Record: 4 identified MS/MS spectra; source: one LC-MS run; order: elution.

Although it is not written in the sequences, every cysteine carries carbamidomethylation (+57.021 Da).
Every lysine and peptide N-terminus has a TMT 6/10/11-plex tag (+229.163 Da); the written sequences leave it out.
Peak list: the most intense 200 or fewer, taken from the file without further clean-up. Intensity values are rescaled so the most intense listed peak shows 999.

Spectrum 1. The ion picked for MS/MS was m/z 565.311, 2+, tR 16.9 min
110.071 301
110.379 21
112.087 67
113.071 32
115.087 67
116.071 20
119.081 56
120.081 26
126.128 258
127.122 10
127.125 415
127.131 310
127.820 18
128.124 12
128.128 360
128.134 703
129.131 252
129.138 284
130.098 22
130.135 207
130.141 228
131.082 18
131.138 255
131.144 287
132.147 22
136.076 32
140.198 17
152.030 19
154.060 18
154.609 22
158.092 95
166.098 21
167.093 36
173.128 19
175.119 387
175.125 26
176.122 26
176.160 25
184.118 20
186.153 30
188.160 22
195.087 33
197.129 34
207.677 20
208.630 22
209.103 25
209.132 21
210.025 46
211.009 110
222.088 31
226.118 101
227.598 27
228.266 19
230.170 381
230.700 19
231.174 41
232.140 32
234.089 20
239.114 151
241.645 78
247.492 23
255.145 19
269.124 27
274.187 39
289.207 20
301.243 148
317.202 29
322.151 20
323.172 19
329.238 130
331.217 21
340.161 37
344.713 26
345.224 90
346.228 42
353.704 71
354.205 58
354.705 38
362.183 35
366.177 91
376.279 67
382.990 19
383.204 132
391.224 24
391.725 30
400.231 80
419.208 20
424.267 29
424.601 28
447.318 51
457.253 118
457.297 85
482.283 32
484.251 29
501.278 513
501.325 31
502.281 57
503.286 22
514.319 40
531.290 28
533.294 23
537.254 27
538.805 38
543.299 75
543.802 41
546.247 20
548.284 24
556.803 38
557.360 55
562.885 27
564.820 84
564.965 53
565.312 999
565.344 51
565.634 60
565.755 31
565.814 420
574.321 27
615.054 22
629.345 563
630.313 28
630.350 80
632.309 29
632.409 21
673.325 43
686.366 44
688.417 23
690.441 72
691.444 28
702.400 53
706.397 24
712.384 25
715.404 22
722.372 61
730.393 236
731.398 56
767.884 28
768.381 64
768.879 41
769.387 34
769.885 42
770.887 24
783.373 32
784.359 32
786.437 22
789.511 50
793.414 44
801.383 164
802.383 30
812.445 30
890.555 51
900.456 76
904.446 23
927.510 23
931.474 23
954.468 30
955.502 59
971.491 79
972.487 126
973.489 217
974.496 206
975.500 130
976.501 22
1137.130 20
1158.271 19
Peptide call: VQGDTPQR (99%)
Theoretical neutral mass: 1128.6090 Da
Intensity explained: 59%
Source protein: Myosin light chain kinase 2, skeletal/cardiac muscle (Mylk2, Q8VCR8)
Organism: Mus musculus
Assigned peaks: 565.31 is precursor++, 128.13 is tag reporter, 629.35 is b4+, 501.28 is y4+, 127.13 is tag reporter, 175.12 is y1+, 230.17 is cleaved tag, 128.13 is tag reporter, 127.13 is tag reporter, 131.14 is tag reporter, 129.14 is tag reporter, 126.13 is tag reporter, 131.14 is tag reporter, 129.13 is tag reporter, 730.39 is b5+, 130.14 is tag reporter, 130.14 is tag reporter, 801.38 is y7+, 301.24 is a1+, 383.20 is y3-NH3+, 329.24 is b1+, 158.09 is y1-NH3+, 457.30 is b2+, 400.23 is y3+, 630.35 is b4+ isotope, 112.09 is immonium R-NH3, 955.50 is b7+, 502.28 is y4+ isotope, 731.40 is b5+ isotope, 702.40 is a5+, 673.33 is y6+, 231.17 is cleaved tag isotope, 514.32 is b3+, 556.80 is precursor-NH3++, 783.37 is y7-H2O+, 784.36 is y7-NH3+, 802.38 is y7+ isotope, 484.25 is y4-NH3+, 176.12 is y1+ isotope, 712.38 is b5-H2O+, 927.51 is a7+, 132.15 is tag reporter isotope, 503.29 is y4+ 2nd isotope, 128.12 is tag reporter, 127.12 is tag reporter

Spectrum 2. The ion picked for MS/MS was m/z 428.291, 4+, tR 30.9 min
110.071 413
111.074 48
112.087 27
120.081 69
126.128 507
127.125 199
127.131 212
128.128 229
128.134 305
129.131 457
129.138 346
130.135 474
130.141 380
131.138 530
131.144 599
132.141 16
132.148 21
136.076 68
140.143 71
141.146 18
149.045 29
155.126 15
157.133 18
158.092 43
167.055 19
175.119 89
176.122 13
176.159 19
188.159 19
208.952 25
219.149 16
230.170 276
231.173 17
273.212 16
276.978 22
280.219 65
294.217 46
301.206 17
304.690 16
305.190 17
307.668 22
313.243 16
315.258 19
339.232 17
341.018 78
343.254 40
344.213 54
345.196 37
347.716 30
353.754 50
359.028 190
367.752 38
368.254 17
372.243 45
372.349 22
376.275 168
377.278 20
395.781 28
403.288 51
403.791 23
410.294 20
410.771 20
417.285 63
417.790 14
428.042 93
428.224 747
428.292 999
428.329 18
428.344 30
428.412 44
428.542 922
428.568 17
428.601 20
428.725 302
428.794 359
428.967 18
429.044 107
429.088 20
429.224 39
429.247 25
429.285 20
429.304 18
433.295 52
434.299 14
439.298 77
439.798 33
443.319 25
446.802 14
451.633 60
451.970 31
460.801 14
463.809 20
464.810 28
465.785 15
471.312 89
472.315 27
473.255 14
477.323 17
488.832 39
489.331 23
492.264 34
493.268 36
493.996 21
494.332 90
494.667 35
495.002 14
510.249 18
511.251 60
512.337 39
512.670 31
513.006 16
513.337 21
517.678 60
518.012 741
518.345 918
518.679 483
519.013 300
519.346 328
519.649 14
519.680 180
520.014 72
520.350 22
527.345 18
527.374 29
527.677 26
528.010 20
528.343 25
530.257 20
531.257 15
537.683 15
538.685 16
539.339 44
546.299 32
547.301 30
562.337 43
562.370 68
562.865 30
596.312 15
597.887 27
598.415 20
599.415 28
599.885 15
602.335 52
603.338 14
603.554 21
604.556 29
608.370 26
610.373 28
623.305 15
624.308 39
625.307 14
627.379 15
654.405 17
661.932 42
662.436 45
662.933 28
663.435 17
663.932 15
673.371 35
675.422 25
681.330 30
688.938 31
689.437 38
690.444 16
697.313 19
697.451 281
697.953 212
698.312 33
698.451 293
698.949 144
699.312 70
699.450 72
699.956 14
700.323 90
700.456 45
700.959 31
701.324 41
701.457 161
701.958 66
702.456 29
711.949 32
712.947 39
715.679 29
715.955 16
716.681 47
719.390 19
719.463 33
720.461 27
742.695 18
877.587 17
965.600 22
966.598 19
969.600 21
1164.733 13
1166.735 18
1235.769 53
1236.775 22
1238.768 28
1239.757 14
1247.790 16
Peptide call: KFVSGKK (90%)
Theoretical neutral mass: 1709.1375 Da
Intensity explained: 35%
Source protein: Cytochrome b-c1 complex subunit 2, mitochondrial (Uqcrc2, Q9DB77)
Organism: Mus musculus
Assigned peaks: 428.29 is precursor++++, 131.14 is tag reporter, 131.14 is tag reporter, 126.13 is tag reporter, 130.14 is tag reporter, 129.13 is tag reporter, 130.14 is tag reporter, 129.14 is tag reporter, 128.13 is tag reporter, 230.17 is cleaved tag, 128.13 is tag reporter, 127.13 is tag reporter, 127.13 is tag reporter, 376.28 is y1+, 439.30 is y4++, 120.08 is immonium F, 562.37 is y6++, 417.29 is b3++, 294.22 is b1++, 488.83 is y5++, 367.75 is b2++, 439.80 is y4++ isotope, 395.78 is y3++, 489.33 is y5++ isotope, 132.15 is tag reporter isotope, 377.28 is y1+ isotope, 877.59 is y4+, 231.17 is cleaved tag isotope, 368.25 is b2++ isotope, 132.14 is tag reporter isotope, 460.80 is b4++, 417.79 is b3++ isotope
Probably co-isolated: AAVHLEGK (3+), giving 372.24 is b2+, 433.30 is y2+, 471.31 is b3+, 562.34 is y3+, 608.37 is b4+, 675.42 is y4+

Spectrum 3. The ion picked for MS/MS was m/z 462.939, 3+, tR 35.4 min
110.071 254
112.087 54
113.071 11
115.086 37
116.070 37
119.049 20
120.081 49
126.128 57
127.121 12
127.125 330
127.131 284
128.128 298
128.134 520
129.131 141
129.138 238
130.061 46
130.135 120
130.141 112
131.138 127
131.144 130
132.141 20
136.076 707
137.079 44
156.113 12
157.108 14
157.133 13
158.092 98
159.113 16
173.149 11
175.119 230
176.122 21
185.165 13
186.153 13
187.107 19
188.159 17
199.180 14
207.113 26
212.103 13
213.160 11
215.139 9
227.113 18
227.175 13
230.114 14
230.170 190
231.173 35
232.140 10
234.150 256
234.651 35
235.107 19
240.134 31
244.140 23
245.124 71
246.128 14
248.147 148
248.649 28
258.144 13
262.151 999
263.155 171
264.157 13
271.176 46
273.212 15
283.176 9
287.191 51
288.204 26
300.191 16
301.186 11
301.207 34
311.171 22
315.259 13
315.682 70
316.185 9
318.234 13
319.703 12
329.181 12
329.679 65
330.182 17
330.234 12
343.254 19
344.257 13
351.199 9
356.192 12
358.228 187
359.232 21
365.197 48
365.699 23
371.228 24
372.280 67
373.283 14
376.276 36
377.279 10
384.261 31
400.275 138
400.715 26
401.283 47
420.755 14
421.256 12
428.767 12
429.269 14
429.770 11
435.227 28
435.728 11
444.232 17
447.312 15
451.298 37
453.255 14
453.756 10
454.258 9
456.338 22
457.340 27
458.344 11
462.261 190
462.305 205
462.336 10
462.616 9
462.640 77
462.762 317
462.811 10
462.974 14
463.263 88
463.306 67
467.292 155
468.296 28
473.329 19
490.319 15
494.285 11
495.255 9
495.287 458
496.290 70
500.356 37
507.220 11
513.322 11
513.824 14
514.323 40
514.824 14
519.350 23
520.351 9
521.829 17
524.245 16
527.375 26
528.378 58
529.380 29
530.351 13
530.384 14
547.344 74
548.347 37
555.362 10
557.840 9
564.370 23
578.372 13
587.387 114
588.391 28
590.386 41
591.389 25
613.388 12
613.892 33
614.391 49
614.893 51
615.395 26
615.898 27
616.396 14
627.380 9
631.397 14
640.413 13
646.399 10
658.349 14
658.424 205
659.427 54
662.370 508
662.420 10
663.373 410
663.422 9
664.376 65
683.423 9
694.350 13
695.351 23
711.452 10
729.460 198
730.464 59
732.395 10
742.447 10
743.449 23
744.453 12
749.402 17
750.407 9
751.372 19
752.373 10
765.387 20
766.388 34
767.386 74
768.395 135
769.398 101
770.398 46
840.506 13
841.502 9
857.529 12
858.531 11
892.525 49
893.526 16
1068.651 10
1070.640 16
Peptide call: AGHYAASVIIR (99%)
Theoretical neutral mass: 1385.7982 Da
Intensity explained: 52%
Source protein: Adenosine kinase (Adk, P55264)
Organism: Mus musculus
Assigned peaks: 136.08 is immonium Y, 128.13 is tag reporter, 495.29 is b3+, 127.13 is tag reporter, 128.13 is tag reporter, 127.13 is tag reporter, 110.07 is immonium H, 129.14 is tag reporter, 175.12 is y1+, 658.42 is y6+, 729.46 is y7+, 230.17 is cleaved tag, 358.23 is b2+, 467.29 is a3+, 248.15 is b3++, 129.13 is tag reporter, 131.14 is tag reporter, 131.14 is tag reporter, 130.14 is tag reporter, 587.39 is y5+, 130.14 is tag reporter, 158.09 is y1-NH3+, 496.29 is b3+ isotope, 329.68 is b4++, 730.46 is y7+ isotope, 126.13 is tag reporter, 112.09 is immonium R-NH3, 659.43 is y6+ isotope, 892.53 is y8+, 365.20 is b5++, 271.18 is y2-NH3+, 137.08 is immonium Y isotope, 500.36 is y4+, 231.17 is cleaved tag isotope, 301.21 is b1+, 240.13 is internal ASV-H2O, 384.26 is y3-NH3+, 588.39 is y5+ isotope, 248.65 is b3++ isotope, 468.30 is a3+ isotope, 435.23 is b7-H2O++, 288.20 is y2+, 400.72 is b6++, 207.11 is internal YA-CO, 371.23 is internal ASVI, 365.70 is b5++ isotope, 176.12 is y1+ isotope, 359.23 is b2+ isotope, 132.14 is tag reporter isotope, 187.11 is internal SV, 235.11 is internal YA, 330.18 is b4++ isotope, 444.23 is b7++, 300.19 is internal SVI, 159.11 is internal SV-CO, 893.53 is y8+ isotope, 273.21 is a1+, 157.11 is y1-H2O+, 199.18 is internal II-CO, 230.11 is internal AAS, 658.35 is b4+, 258.14 is internal ASV, 212.10 is internal AAS-H2O, 185.17 is internal VI-CO, 640.41 is y6-H2O+, 227.18 is internal II, 356.19 is b5-H2O++, 329.18 is internal AASV, 330.23 is a2+, 127.12 is tag reporter, 435.73 is b7-H2O++ isotope, 213.16 is internal VI, 711.45 is y7-H2O+

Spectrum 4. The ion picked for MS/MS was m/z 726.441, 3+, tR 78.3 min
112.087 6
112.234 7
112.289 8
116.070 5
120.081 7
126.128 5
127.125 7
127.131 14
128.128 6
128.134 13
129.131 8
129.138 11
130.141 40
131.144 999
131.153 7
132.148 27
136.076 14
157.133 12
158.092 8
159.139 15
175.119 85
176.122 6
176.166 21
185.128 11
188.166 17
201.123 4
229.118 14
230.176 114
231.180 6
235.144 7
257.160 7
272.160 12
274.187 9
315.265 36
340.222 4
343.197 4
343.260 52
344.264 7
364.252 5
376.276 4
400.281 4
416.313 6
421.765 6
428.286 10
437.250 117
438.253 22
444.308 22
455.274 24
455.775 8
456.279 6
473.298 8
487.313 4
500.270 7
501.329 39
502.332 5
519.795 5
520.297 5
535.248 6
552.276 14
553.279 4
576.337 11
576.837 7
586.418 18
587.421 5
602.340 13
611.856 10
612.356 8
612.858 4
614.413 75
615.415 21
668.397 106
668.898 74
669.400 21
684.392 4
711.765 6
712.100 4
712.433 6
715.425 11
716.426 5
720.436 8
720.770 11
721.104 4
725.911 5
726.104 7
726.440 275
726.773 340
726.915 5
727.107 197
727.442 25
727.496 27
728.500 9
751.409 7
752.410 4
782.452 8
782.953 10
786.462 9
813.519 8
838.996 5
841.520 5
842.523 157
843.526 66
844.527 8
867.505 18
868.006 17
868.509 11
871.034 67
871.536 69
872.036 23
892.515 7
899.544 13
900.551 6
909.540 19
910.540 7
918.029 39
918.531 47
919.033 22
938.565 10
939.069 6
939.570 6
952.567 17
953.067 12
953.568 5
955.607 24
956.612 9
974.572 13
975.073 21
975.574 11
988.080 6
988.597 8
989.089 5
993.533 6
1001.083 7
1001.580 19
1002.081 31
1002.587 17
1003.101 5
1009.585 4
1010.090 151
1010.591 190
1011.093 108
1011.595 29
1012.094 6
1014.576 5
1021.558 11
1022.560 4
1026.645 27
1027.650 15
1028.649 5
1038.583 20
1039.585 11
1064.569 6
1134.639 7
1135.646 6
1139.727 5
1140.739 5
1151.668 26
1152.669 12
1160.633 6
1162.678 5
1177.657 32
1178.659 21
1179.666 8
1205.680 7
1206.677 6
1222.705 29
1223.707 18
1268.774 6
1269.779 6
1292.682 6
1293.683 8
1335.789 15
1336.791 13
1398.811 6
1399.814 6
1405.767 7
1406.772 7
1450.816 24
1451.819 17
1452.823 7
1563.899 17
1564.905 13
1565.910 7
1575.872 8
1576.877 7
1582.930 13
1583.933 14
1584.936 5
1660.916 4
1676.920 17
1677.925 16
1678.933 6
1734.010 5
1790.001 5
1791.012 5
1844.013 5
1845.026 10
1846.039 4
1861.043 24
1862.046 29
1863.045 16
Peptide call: LTGLLDLALEKDYVR (90%)
Theoretical neutral mass: 2176.2873 Da
Intensity explained: 73%
Assigned peaks: 131.14 is tag reporter, 726.77 is precursor+++ isotope, 726.44 is precursor+++, 727.11 is precursor+++ 2nd isotope, 842.52 is b6+, 437.25 is y3+, 668.40 is y9++, 175.12 is y1+, 614.41 is b4+, 668.90 is y9++ isotope, 871.54 is b12++ isotope, 871.03 is b12++, 843.53 is b6+ isotope, 918.53 is y14++ isotope, 130.14 is tag reporter, 918.03 is y14++, 501.33 is b3+, 1222.71 is y8+, 1026.65 is b8+, 132.15 is tag reporter isotope, 1151.67 is y7+, 727.44 is precursor+++ 3rd isotope, 955.61 is b7+, 455.27 is y5++, 1450.82 is y10+, 872.04 is b12++ 2nd isotope, 919.03 is y14++ 2nd isotope, 438.25 is y3+ isotope, 444.31 is b2+, 615.42 is b4+ isotope, 669.40 is y9++ 2nd isotope, 1038.58 is y6+, 909.54 is y5+, 586.42 is a4+, 867.51 is y13++, 1223.71 is y8+ isotope, 1451.82 is y10+ isotope, 952.57 is b13++, 1563.90 is y11+, 868.01 is y13++ isotope, 1335.79 is y9+, 1027.65 is b8+ isotope, 136.08 is immonium Y, 229.12 is internal LD, 127.13 is tag reporter, 552.28 is y4+, 1336.79 is y9+ isotope, 128.13 is tag reporter, 1564.91 is y11+ isotope, 602.34 is internal EKD, 272.16 is internal TGL, 953.07 is b13++ isotope, 1152.67 is y7+ isotope, 157.13 is internal LA-CO, 868.51 is y13++ 2nd isotope, 1039.59 is y6+ isotope, 715.43 is internal LEKD, 1021.56 is y6-NH3+, 576.34 is y7++, 129.14 is tag reporter, 185.13 is internal LA, 720.77 is precursor-H2O+++ isotope, 611.86 is y8++, 782.95 is y11++ isotope, 274.19 is y2+, 956.61 is b7+ isotope, 844.53 is b6+ 2nd isotope, 129.13 is tag reporter, 813.52 is b11++, 782.45 is y11++, 720.44 is precursor-H2O+++, 473.30 is internal KD, 158.09 is y1-NH3+, 612.36 is y14+++, 455.78 is y5++ isotope, 127.13 is tag reporter, 1205.68 is y8-NH3+, 257.16 is y2-NH3+, 892.52 is y5-NH3+, 910.54 is y5+ isotope, 1134.64 is y7-NH3+, 1565.91 is y11+ 2nd isotope, 576.84 is y7++ isotope, 1452.82 is y10+ 2nd isotope, 112.09 is immonium R-NH3, 1268.77 is b10+, 535.25 is y4-NH3+, 1206.68 is y8-NH3+ isotope, 456.28 is y5++ 2nd isotope, 1269.78 is b10+ isotope, 128.13 is tag reporter, 1135.65 is y7-NH3+ isotope, 176.12 is y1+ isotope, 416.31 is a2+, 1139.73 is b9+, 1140.74 is b9+ isotope, 519.80 is y6++, 502.33 is b3+ isotope, 716.43 is internal LEKD isotope, 520.30 is y6++ isotope, 1028.65 is b8+ 2nd isotope, 126.13 is tag reporter, 587.42 is a4+ isotope, 839.00 is y12++, 953.57 is b13++ 2nd isotope, 1734.01 is y13+, 201.12 is internal LD-CO, 553.28 is y4+ isotope, 721.10 is precursor-H2O+++ 2nd isotope, 487.31 is internal EK, 1022.56 is y6-NH3+ isotope

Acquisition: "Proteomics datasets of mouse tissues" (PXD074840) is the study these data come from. The sample analysed here came from Mus musculus. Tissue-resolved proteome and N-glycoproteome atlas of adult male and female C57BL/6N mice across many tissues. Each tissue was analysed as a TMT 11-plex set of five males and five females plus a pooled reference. Tissue lysis in RIPA, acetone precipitation, trypsin digestion, TMT11plex labelling, ZIC-HILIC glycopeptide enrichment; Vanquish Neo nanoLC, Orbitrap Exploris 240, DDA stepped HCD. Conditions of this sample: strain: C57BL/6N; sex: male and female mixed in TMT set. The protein sample was treated with trypsin for digestion. MS2 spectra: HCD, acquired on Orbitrap Exploris 240.